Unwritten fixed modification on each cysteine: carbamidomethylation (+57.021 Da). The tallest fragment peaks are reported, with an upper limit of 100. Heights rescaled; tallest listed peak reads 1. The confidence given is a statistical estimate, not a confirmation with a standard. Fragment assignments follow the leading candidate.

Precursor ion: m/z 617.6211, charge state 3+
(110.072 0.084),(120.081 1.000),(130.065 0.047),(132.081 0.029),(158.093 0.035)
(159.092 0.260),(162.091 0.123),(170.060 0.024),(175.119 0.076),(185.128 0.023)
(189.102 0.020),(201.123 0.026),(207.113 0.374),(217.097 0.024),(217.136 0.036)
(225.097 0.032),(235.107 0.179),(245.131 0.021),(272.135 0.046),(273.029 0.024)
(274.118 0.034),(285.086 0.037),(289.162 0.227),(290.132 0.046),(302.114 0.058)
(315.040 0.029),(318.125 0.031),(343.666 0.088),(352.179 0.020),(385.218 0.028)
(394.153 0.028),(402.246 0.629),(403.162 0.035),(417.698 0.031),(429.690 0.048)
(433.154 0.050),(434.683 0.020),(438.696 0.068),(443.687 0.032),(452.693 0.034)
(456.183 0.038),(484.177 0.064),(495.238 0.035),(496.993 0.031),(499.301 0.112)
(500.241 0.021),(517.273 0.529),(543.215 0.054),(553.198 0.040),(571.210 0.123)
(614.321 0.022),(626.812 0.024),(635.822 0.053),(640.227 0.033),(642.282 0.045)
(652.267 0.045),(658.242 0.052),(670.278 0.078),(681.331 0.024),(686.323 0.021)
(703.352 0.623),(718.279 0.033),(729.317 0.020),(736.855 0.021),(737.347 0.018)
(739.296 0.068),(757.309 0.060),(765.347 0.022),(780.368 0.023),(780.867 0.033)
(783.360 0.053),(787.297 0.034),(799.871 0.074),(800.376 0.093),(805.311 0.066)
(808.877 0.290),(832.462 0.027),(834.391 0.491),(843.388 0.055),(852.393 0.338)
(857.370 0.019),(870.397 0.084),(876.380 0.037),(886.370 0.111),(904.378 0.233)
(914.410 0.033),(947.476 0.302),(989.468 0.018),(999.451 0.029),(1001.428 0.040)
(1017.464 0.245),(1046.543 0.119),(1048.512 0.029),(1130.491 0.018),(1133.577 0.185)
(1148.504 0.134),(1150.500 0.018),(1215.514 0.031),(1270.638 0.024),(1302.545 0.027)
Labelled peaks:
  110.072 imm. H
  120.081 imm. F
  158.093 y1-NH3
  159.092 imm. W
  175.119 y1
  207.113 a2
  217.097 b2-H2O
  217.136 internal IM-CO
  225.097 internal HS
  235.107 b2
  245.131 internal IM
  272.135 y3-NH3
  274.118 b3-H2O
  289.162 y3
  290.132 internal MW-CO
  302.114 internal WD
  318.125 internal MW
  343.666 y6-NH3++
  352.179 y6++
  385.218 y4-NH3
  394.153 b8-H2O++
  402.246 y4
  403.162 b8++
  417.698 y7++
  433.154 internal MWD
  443.687 b9-H2O++
  452.693 b9++
  500.241 y5-NH3
  517.273 y5
  626.812 y11-H2O++
  635.822 y11++
  686.323 y6-NH3
  703.352 y6
  718.279 b7
  736.855 y13++
  780.368 y14++
  780.867 y14++ isotope
  787.297 b8-H2O
  799.871 y15-H2O++
  800.376 y15-H2O++ isotope
  805.311 b8
  808.877 y15++
  834.391 y7
  843.388 y16-H2O++
  852.393 y16++
  876.380 a9
  886.370 b9-H2O
  904.378 b9
  947.476 y8
  989.468 a10
  999.451 b10-H2O
  1017.464 b10
  1046.543 y9
  1130.491 b11-H2O
  1133.577 y10
  1148.504 b11
  1270.638 y11
Possible peptides:
1. FSGSSDHSVIMWDIGGR: 99%
Modifications: none
Error: -0.1 ppm
Bond coverage: 14 of 16
Source protein: WD repeat and FYVE domain-containing protein 2 (WDFY2, Q96P53)
Residues: 215-231
Organism: Homo sapiens
Order not fixed by the main ion series: S5-D6

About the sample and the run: This one is from Homo sapiens. Ions fragmented via HCD.